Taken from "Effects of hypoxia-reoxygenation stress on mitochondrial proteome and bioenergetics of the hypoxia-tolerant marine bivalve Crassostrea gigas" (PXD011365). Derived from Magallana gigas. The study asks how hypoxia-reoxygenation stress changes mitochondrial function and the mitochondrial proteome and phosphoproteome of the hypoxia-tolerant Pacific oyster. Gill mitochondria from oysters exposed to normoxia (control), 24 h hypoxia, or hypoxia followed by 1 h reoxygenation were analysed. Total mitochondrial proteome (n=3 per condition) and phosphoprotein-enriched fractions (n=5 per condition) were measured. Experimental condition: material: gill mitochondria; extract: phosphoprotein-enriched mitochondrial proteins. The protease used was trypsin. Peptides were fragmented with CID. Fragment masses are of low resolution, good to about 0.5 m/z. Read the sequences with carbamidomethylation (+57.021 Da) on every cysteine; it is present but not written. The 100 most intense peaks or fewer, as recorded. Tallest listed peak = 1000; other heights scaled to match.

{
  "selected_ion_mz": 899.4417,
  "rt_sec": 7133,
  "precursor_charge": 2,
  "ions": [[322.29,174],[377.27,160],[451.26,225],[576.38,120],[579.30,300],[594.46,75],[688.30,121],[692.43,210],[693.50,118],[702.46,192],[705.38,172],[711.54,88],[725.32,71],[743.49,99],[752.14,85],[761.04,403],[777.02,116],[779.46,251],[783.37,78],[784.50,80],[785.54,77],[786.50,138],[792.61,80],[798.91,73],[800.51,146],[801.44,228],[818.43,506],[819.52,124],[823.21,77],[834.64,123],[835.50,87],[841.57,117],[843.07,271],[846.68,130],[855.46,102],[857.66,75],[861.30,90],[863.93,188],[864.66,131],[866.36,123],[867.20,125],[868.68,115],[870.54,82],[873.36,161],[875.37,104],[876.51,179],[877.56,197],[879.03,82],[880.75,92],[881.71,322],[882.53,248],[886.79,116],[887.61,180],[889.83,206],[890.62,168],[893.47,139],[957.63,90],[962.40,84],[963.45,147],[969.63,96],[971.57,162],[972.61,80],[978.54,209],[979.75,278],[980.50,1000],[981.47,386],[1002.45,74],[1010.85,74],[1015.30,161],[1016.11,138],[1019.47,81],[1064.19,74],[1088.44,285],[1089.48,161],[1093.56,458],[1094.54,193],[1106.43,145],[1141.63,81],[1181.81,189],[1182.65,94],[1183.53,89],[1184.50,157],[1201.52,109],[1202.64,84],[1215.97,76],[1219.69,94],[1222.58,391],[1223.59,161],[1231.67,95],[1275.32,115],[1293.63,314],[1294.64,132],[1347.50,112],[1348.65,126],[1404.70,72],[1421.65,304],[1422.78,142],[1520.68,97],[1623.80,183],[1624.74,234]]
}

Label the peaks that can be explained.
322.29: y2 +FR | 451.26: y3 +E | 579.30: y4 +Q | 692.43: y5 +L | 779.46: y6 +S | 893.47: y7 +N | 980.50: y8 +S | 1093.56: y9 +I | 1222.58: y10 +E | 1293.63: y11 +A | 1421.65: y12 +Q | 711.54: y12^2 | 1520.68: y13 +V | 761.04: y13^2 | 377.27: b3 +NYV | 576.38: b5 +QA | 705.38: b6 +E | 818.43: b7 +I | 1019.47: b9 +SN | 1106.43: b10 +S | 1219.69: b11 +L | 1623.80: b14 +QEF | 963.45: y8-NH3 | 1404.70: y12-NH3 | 688.30: b6-NH3 | 801.44: b7-NH3 | 1002.45: b9-NH3 | 1088.44: b10-H2O | 1201.52: b11-H2O | 693.50: y5 iso1 | 819.52: b7 iso1 | 981.47: y8 iso1 | 1094.54: y9 iso1 | 1202.64: b11-H2O iso1 | 1223.59: y10 iso1 | 1294.64: y11 iso1 | 1422.78: y12 iso1

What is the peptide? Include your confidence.
* NYVQAEISNSLQEFR - 99%

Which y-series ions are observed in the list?
y2, y3, y4, y5, y6, y7, y8, y9, y10, y11, y12 and y13.

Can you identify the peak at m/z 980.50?
The ion y8 accounts for m/z 980.50: the last 8 residues (SNSLQEFR), charge 1+.

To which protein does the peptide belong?
Rho guanine nucleotide exchange factor 12 (A0A8W8LA03), residues 599 to 613 (not unique: other genes encoding it, 3).